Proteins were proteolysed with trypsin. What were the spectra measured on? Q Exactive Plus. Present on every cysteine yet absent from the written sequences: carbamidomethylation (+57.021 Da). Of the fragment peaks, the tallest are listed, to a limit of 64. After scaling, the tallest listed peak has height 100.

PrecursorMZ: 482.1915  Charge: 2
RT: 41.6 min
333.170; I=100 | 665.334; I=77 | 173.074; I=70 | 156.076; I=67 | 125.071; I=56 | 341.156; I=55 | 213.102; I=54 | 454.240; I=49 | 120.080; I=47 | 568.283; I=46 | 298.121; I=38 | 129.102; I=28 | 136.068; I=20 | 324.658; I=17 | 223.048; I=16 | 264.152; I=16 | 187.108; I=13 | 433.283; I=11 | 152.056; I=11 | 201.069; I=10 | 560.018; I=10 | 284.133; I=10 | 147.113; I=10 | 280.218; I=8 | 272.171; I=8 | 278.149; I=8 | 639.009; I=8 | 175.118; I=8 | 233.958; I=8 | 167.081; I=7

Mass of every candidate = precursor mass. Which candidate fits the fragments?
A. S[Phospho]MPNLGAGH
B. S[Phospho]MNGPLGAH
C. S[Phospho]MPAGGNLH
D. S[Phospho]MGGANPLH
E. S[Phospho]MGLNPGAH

Selected: A, S[Phospho]MPNLGAGH. Matches (b and y ions) = 7 for A, 4 for B, 4 for C, 3 for D and 4 for E.

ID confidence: 99%
Fragment assignments: 156.076 [y1] | 284.133 [y3] | 341.156 [y4] | 454.240 [y5] | 568.283 [y6] | 665.334 [y7] | 333.170 [y7^2] | 324.658 [y7-NH3^2] | 201.069 [b2-H3PO4] | 298.121 [b3-H3PO4]